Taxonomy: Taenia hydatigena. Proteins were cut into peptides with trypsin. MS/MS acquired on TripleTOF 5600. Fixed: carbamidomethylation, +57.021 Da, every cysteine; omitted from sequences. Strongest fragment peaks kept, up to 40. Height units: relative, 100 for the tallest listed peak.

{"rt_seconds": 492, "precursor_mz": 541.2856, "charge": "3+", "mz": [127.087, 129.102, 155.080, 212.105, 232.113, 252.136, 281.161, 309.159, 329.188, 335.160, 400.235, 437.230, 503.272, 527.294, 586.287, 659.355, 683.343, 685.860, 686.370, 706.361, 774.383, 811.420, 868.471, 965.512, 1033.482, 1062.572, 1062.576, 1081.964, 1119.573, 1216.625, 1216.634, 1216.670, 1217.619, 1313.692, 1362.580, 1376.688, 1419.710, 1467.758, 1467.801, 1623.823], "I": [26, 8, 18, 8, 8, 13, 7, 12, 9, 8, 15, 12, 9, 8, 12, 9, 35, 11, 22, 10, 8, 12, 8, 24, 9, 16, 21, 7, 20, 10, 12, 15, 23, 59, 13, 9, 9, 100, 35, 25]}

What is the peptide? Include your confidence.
{"GPPGPPGPPGKPGEAGPR": 0.99}

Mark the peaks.
y3 329.188
y4 400.235
y6 586.287
y7 683.343
y9 868.471
y10 965.512
y11 1062.572
y12 1119.573
y13 1216.634
y14 1313.692
y15^2 685.860
y16 1467.758
b2 155.080
b3 252.136
b4 309.159
b10 811.420
a2 127.087
a4 281.161